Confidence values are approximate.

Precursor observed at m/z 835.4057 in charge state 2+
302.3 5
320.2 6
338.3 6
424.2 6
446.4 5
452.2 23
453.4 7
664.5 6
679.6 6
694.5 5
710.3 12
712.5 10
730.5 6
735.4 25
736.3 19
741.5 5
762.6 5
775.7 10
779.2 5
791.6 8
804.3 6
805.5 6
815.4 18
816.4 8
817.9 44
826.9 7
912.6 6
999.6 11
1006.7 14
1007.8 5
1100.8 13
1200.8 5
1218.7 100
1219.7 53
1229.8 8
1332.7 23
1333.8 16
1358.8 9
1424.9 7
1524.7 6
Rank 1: LSHNPDGTSESVAEVK (prob. 99%)
Chemical formula: C69H112N20O28 | Calculated mass: 1668.7955 Da | Precursor mass error: +0.8 ppm | Share of listed intensity explained: 60% | Cleavages seen: 8 of 15 | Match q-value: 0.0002 | Protein match: Uncharacterized protein (MXAN_4641, Q1D3G6) | Taxon: Myxococcus xanthus | Neutral mass: 1668.797 Da
Peak identities: 320.2 is b3-H2O+, 338.3 is b3+, 424.2 is a4+, 446.4 is y4+, 452.2 is b4+, 453.4 is b4+ 13C, 664.5 is b6+, 735.4 is y14++, 762.6 is b15++, 779.2 is y15++, 804.3 is b8-H2O+, 805.5 is b8-NH3+, 1006.7 is y10+, 1007.8 is y10+ 13C, 1200.8 is y12-H2O+, 1218.7 is y12+, 1219.7 is y12+ 13C, 1332.7 is y13+, 1333.8 is y13+ 13C, 1424.9 is b14+

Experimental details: Organism of origin: Myxococcus xanthus DK 1622. Sample conditions: strain: DK1622; material: colony cells from interaction zone; medium: CTT agar (1.5%); pairing: wild type with wild type (non-boundary); genotype: wild type. enzyme=trypsin. Instrument = LTQ Orbitrap Velos; fragmentation = CID. MS2 resolution: low (0.5 m/z tolerance).